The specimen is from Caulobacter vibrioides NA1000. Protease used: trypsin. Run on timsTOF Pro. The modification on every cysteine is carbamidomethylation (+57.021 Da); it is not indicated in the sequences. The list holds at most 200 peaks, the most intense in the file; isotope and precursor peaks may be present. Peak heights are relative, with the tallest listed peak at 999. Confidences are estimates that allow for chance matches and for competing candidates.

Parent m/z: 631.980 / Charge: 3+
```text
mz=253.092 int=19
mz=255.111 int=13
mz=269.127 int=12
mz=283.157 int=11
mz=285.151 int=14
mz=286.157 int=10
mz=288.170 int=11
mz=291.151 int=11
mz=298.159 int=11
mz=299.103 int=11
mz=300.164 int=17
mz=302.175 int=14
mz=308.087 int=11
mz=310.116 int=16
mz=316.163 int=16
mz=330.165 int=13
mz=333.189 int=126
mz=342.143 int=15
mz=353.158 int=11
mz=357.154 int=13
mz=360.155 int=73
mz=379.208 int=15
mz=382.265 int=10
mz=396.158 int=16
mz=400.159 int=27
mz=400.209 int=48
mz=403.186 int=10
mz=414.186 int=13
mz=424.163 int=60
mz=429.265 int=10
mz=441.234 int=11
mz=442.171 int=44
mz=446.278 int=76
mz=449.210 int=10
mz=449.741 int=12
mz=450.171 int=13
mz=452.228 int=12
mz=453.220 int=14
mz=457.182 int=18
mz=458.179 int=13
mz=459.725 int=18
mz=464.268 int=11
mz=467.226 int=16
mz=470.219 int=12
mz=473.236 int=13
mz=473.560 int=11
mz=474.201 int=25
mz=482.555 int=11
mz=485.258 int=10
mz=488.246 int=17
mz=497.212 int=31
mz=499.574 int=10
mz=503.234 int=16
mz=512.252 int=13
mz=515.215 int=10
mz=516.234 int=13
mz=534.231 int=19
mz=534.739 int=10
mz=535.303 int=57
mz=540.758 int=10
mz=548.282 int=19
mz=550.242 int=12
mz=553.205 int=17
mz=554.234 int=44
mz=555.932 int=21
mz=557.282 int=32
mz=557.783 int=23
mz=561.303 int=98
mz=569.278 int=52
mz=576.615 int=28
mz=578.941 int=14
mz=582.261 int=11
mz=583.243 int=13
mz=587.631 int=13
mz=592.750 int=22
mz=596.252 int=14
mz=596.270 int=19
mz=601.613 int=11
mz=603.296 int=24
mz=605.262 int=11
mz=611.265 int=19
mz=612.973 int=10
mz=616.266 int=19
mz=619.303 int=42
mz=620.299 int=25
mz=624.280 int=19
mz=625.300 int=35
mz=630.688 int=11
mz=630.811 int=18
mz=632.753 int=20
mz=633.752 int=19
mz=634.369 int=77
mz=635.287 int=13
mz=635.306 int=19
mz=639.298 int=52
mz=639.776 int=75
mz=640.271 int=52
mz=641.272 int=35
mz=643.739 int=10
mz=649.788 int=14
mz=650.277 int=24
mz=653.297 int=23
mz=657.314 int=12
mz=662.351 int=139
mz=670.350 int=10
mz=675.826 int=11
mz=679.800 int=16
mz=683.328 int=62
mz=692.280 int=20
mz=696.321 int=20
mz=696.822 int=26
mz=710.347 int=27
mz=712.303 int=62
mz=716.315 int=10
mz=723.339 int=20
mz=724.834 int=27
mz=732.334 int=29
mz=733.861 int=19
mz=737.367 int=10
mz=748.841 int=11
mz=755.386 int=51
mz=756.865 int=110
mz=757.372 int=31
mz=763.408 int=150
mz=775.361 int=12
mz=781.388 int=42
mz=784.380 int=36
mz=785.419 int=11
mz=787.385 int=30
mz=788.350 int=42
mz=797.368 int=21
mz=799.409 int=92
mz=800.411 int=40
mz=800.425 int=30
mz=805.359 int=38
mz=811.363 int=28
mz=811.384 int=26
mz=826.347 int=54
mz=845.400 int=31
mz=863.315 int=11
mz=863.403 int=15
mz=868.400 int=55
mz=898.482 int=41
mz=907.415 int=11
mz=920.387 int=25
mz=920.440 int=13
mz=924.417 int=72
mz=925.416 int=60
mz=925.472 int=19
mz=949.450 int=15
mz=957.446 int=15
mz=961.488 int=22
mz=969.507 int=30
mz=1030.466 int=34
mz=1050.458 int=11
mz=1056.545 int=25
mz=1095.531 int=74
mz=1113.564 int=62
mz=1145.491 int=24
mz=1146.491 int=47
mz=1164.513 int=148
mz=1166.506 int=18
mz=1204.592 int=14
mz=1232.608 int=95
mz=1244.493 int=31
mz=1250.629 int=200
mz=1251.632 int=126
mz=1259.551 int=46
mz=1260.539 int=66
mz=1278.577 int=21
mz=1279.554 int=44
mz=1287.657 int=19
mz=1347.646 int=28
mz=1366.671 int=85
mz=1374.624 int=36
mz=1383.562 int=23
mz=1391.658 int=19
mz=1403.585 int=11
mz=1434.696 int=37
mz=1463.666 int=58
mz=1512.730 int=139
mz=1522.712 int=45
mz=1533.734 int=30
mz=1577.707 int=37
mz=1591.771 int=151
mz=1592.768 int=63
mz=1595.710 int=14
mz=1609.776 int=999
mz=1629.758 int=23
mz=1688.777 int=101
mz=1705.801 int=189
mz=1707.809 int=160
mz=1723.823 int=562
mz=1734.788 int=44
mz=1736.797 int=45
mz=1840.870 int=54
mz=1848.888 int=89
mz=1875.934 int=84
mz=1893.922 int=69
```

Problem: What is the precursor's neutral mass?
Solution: The value is 1892.918 Da, the product of (m/z − 1.00728) and 3.

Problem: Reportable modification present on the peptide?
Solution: Negative.

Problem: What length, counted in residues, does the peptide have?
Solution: Length: 17 residues.

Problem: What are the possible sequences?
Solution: GINPFDHGSAVHTDLWK (very high)

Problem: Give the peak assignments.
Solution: 1609.776 (y14), 1723.823 (y15), 1250.629 (y11), 1705.801 (y15-H2O), 1591.771 (y14-H2O), 662.351 (y5), 1512.730 (y13), 1251.632 (y11 13C), 333.189 (y2), 756.865 (y13(2+)), 561.303 (y4), 1232.608 (y11-H2O), 799.409 (y6), 446.278 (y3), 1095.531 (b11), 360.155 (internal-PFD), 1893.922 (precursor), 1592.768 (y14-H2O 13C), 1113.564 (y10), 683.328 (y12(2+)), 400.209 (y6(2+)), 554.234 (internal-PFDHG), 781.388 (b15(2+)), 898.482 (y7), 800.411 (y6 13C), 641.272 (internal-PFDHGS), 557.282 (y10(2+)), 757.372 (y13(2+) 13C), 497.212 (internal-PFDH), 969.507 (y8), 1347.646 (y12-H2O), 724.834 (b14(2+)), 400.159 (internal-FDH), 474.201 (internal-NPFD), 1056.545 (y9), 557.783 (y10(2+) 13C), 253.092 (internal-DH), 548.282 (y10-H2O(2+)), 457.182 (internal-FDHG), 310.116 (internal-DHG), 316.163 (y2-NH3), 467.226 (internal-HTDL), 285.151 (b3), 330.165 (internal-TDL), 512.252 (b5-NH3), 449.741 (y7(2+)), 907.415 (b9-H2O), 353.158 (internal-HGSA), 441.234 (y7-NH3(2+)), 612.973 (y16(3+)), 485.258 (y8(2+)), 716.315 (b14-NH3(2+))
Another precursor seems to contribute: FSASDAAFSGFR, 2+, precursor 631.79. Ions: 379.208 (y3), 650.277 (b7), 755.386 (y7), 957.446 (y9)